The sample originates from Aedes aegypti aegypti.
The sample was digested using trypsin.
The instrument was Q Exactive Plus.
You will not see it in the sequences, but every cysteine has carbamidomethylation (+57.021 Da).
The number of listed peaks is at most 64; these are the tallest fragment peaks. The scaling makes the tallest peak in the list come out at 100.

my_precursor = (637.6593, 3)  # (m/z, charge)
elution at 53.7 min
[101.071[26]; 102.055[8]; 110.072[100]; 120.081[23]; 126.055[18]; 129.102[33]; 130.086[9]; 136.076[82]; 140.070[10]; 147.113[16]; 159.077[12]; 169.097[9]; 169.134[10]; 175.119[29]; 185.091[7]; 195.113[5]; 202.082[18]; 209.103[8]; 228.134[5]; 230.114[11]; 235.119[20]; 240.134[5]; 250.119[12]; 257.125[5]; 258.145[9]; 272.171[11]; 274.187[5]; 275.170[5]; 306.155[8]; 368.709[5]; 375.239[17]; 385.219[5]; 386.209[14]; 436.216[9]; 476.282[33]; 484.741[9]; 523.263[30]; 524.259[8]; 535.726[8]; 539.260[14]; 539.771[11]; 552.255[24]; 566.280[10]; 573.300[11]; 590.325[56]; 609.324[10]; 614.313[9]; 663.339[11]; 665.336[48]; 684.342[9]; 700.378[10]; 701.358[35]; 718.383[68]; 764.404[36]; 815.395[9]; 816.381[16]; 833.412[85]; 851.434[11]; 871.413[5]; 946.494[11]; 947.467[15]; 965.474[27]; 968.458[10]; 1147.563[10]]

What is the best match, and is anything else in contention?
TGQQHIVSNLDQNTTVR (99%)

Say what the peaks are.
175.12,y1
274.19,y2
375.24,y3
476.28,y4
590.33,y5
718.38,y6
833.41,y7
946.49,y8
1147.56,y10
159.08,b2
552.26,b5
665.34,b6
764.40,b7
851.43,b8
965.47,b9
573.30,y5-NH3
700.38,y6-H2O
701.36,y6-NH3
815.40,y7-H2O
816.38,y7-NH3
947.47,b9-H2O
524.26,a5
202.08,int. SN
228.13,int. NL
257.13,int. QQ
101.07,Imm-Q
110.07,Imm-H

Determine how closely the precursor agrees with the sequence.
Calculated m/z 637.6608 implies an error of -2.4 ppm.

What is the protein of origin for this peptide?
Ubiquitin thioesterase OTU (5579053, Q16HK6), residues 12 to 28; number of other genes with the same peptide: 1.

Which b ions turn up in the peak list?
b2, b5, b6, b7, b8 and b9.

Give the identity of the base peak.
Ion Imm-H is the peak at m/z 110.072: the immonium ion of histidine.